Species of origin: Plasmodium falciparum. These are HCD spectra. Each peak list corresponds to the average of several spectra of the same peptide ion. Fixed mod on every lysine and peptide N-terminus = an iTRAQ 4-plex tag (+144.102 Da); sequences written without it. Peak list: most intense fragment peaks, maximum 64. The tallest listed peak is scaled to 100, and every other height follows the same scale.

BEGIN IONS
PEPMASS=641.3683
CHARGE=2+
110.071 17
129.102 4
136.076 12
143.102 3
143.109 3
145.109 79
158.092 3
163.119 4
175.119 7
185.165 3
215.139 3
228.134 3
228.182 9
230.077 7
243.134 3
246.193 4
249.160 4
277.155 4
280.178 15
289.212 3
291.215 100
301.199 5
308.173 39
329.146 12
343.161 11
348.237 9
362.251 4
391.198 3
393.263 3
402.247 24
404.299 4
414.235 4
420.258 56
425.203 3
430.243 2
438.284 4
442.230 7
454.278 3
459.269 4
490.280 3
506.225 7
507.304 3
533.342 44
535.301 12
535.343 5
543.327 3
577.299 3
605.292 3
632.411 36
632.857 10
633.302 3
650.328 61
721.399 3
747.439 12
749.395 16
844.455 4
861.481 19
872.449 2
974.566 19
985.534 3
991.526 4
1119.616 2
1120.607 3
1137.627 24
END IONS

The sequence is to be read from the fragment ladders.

The precursor appears at m/z 641.3683 with charge 2+; its neutral mass is 1280.722 Da.

The y-ion series, read from the C-terminus, with a start of 19.018 (water plus a proton):
y1 291.215: +272.197 = K(+144.10)
y2 420.258: +129.043 = E
y3 533.342: +113.084 = L/I
y4 632.411: +99.069 = V
y5 747.439: +115.028 = D
y6 861.481: +114.042 = N
y7 974.566: +113.085 = L/I
Whole peptide (MH+) minus the last y ion: 307.16 = Y with the terminal +144.10

Here is the b series, read from the N-terminus and starting from a proton (1.007):
b1 308.173: +307.166 = Y with the terminal +144.10
b3 535.301: +227.128 = a gap, perhaps A + R, or L/I + N, or Q + V
b4 650.328: +115.027 = D
b5 749.395: +99.067 = V
b7 991.526: +242.131 = a gap, perhaps E + L/I
Last b -> MH+ - H2O (whole peptide): 272.19 = K(+144.10)

Spectrum assigned to YLNDVIEK (calc. 1280.722 Da). The steps do not tell L from I, so the letters chosen there are not shown by the ladders.

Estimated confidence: confident
Labelled peaks: {"Y immonium": 136.08, "cleaved tag": 145.11, "int(IE-CO)": 215.14, "int(LN)": 228.13, "int(ND)": 230.08, "int(IE)": 243.13, "a1": 280.18, "y1": 291.22, "b1": 308.17, "int(NDV)": 329.15, "int(LND)": 343.16, "a2": 393.26, "y2-H2O": 402.25, "y2": 420.26, "int(LNDV)": 442.23, "a3": 507.30, "y3": 533.34, "b3": 535.30, "y4": 632.41, "prec-NH3 2+": 632.86, "b4-NH3": 633.30, "b4": 650.33, "a5": 721.40, "y5": 747.44, "b5": 749.40, "y6": 861.48, "y7": 974.57, "b7": 991.53}